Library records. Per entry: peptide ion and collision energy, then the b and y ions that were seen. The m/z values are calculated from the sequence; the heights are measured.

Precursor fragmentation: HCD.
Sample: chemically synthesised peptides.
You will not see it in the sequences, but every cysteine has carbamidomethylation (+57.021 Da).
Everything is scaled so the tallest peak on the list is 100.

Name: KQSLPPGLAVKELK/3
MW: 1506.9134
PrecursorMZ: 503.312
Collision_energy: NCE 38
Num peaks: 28
147.113 31 y1+
257.161 14 b2+
260.197 42 y2+
277.668 8 b5++
308.705 6 y5++
344.193 6 b3+
344.224 6 y6++
354.706 4 b7++
389.239 22 y3+
400.766 4 y7++
429.276 12 y8++
457.277 100 b4+
477.803 29 y9++
517.334 52 y4+
526.329 71 y10++
554.330 21 b5+
616.403 30 y5+
624.869 1 b12++
681.411 5 b13++
687.440 45 y6+
708.404 52 b7+
800.524 10 y7+
821.488 9 b8+
857.545 27 y8+
892.525 6 b9+
954.598 38 y9+
991.594 3 b10+
1051.651 16 y10+

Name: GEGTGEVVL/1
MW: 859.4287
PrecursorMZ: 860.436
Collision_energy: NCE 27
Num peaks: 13
187.071 6 b2+
231.170 4 y2+
244.093 6 b3+
330.239 2 y3+
345.140 16 b4+
402.162 4 b5+
459.281 2 y4+
516.303 3 y5+
531.205 27 b6+
617.350 3 y6+
630.273 100 b7+
674.372 10 y7+
729.341 83 b8+

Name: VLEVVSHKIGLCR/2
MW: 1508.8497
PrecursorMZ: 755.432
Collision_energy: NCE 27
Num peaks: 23
175.119 22 y1+
213.160 34 b2+
335.150 9 y2+
342.202 68 b3+
441.271 52 b4+
448.234 7 y3+
485.766 19 y8++
505.255 46 y4+
535.300 25 y9++
540.339 10 b5+
584.835 58 y10++
618.339 41 y5+
649.356 68 y11++
705.898 43 y12++
746.434 95 y6+
764.430 12 b7+
883.493 53 y7+
892.525 25 b8+
970.525 100 y8+
1005.609 15 b9+
1069.594 64 y9+
1297.704 27 y11+
1335.745 8 b12+